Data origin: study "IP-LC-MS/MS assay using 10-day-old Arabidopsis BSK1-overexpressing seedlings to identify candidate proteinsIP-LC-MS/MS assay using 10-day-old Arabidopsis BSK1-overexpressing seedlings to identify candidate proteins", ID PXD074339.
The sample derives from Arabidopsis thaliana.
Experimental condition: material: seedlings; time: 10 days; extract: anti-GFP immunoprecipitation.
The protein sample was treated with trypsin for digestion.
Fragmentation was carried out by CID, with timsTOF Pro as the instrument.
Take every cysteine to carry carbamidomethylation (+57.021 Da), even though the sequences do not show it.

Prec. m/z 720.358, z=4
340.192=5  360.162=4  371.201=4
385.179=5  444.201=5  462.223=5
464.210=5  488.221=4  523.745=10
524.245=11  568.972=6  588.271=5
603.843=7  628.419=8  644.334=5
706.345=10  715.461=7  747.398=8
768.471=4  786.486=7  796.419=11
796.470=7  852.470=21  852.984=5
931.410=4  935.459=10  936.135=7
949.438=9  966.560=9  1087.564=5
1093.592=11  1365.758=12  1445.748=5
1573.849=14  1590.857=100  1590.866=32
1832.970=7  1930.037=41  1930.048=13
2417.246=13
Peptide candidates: {"TLCSPFDQPELPEGTLCFASGKPAKK": "90%"}
Theoretical neutral mass: 2877.4041 Da
Bonds covered: 11 of 25
Identified fragments: int. PEL 340.192, int. PFD 360.162, b4-H2O+ 444.201, int. PFDQ 488.221, y11++ 603.843, y6+ 628.419, y7+ 715.461, y14++ 747.398, y8-H2O+ 768.471, y8+ 786.486, y16++ 852.470, b8-H2O+ 931.410, y10+ 1093.592, y15+ 1590.857, y17+ 1832.970, y18+ 1930.037, y22+ 2417.246